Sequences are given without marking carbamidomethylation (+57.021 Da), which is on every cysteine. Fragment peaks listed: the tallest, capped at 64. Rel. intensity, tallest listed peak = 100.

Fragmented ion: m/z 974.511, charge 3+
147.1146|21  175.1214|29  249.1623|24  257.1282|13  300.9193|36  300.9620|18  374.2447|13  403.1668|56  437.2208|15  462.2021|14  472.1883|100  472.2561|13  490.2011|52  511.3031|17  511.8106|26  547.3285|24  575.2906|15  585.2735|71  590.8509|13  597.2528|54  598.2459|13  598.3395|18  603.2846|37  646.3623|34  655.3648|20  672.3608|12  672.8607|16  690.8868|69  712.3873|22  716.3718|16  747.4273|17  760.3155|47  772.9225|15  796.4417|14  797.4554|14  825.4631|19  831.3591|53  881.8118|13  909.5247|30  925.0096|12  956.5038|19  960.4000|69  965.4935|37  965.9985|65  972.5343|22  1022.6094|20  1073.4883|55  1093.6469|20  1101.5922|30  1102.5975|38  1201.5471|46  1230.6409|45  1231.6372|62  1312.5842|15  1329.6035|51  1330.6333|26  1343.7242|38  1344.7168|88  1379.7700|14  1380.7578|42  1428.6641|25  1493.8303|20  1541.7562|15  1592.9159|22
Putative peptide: ERPLTAAGILASEALVQQLEAYCFDR
Probability: 99%
Alternative assignments: none in contention
PTMs: only the fixed ones
Chemical formula: C128H205N35O41S
Theoretical neutral mass: 2920.4753 Da
Bonds covered: 17 of 25
Explained peaks: 175.1214 [y1], 257.1282 [internal QQ], 437.2208 [y3], 472.1883 [y7-NH3^2], 511.8106 [b10^2], 547.3285 [b11^2], 590.8509 [b12^2], 597.2528 [y4], 646.3623 [b13-H2O^2], 655.3648 [b13^2], 690.8868 [b14^2], 747.4273 [b15^2], 760.3155 [y5], 796.4417 [b8], 831.3591 [y6], 909.5247 [b9], 925.0096 [b18^2], 960.4000 [y7], 1022.6094 [b10], 1073.4883 [y8], 1093.6469 [b11], 1201.5471 [y9], 1312.5842 [y10-NH3], 1329.6035 [y10], 1380.7578 [b14], 1428.6641 [y11], 1493.8303 [b15], 1541.7562 [y12], 1592.9159 [b16]

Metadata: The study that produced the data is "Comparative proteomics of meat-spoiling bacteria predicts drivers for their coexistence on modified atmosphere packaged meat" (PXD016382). Sample details: material: bacterial cells; medium: meat simulation medium; time: exponential growth phase. For digestion, trypsin was used. Instrument: Q Exactive HF-X; fragmentation: HCD.